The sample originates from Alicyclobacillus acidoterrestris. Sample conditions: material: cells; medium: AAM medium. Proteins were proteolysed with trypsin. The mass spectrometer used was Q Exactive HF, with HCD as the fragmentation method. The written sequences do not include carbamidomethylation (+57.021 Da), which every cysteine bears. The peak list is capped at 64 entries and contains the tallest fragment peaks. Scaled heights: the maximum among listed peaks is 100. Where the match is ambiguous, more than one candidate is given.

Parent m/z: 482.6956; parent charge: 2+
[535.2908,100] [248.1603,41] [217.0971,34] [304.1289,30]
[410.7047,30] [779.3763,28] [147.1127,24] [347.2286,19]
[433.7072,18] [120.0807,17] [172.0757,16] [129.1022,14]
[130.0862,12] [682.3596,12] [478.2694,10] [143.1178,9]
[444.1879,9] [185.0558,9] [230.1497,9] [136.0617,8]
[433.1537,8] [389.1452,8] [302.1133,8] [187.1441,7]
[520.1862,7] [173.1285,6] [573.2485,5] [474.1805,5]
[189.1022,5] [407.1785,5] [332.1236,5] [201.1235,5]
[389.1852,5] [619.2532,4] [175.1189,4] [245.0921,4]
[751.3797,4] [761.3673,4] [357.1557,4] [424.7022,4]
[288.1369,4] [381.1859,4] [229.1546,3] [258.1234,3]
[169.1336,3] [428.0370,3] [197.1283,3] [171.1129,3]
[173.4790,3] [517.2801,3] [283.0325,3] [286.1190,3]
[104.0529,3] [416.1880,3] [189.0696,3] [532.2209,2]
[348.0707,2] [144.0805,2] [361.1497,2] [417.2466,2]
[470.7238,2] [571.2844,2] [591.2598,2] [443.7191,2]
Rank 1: DS(ph)FGMVTK (almost certain, 99%)
Elemental formula: C38H62N9O16PS | From protein: Glutamate dehydrogenase (K1I37_12950, T0C9F5) | Organism: Alicyclobacillus acidoterrestris
Annotated peaks:
[535.2908,100][y5] [248.1603,41][y2] [217.0971,34][n/a] [304.1289,30][n/a]
[410.7047,30][n/a] [779.3763,28][n/a] [147.1127,24][y1] [347.2286,19][y3]
[433.7072,18][precursor-H3PO4 2+] [120.0807,17][imm. F] [172.0757,16][n/a] [129.1022,14][y1-H2O]
[130.0862,12][y1-NH3] [682.3596,12][y6] [478.2694,10][y4] [143.1178,9][n/a]
[444.1879,9][n/a] [185.0558,9][b2-H3PO4] [230.1497,9][y2-H2O] [136.0617,8][n/a]
[433.1537,8][n/a] [389.1452,8][b4-H3PO4] [302.1133,8][n/a] [187.1441,7][n/a]
[520.1862,7][b5-H3PO4] [173.1285,6][int(VT-CO)] [573.2485,5][n/a] [474.1805,5][precursor-NH3 2+]
[189.1022,5][n/a] [407.1785,5][n/a] [332.1236,5][b3-H3PO4] [201.1235,5][int(VT)]
[389.1852,5][int(GMVT)] [619.2532,4][b6-H3PO4] [175.1189,4][n/a] [245.0921,4][n/a]
[751.3797,4][y7-H3PO4] [761.3673,4][n/a] [357.1557,4][n/a] [424.7022,4][n/a]
[288.1369,4][int(GMV)] [381.1859,4][n/a] [229.1546,3][n/a] [258.1234,3][n/a]
[169.1336,3][n/a] [428.0370,3][n/a] [197.1283,3][n/a] [171.1129,3][n/a]
[173.4790,3][n/a] [517.2801,3][y5-H2O] [283.0325,3][b2] [286.1190,3][n/a]
[104.0529,3][imm. M] [416.1880,3][n/a] [189.0696,3][int(GM)] [532.2209,2][n/a]
[348.0707,2][n/a] [144.0805,2][n/a] [361.1497,2][n/a] [417.2466,2][n/a]
[470.7238,2][n/a] [571.2844,2][n/a] [591.2598,2][n/a] [443.7191,2][n/a]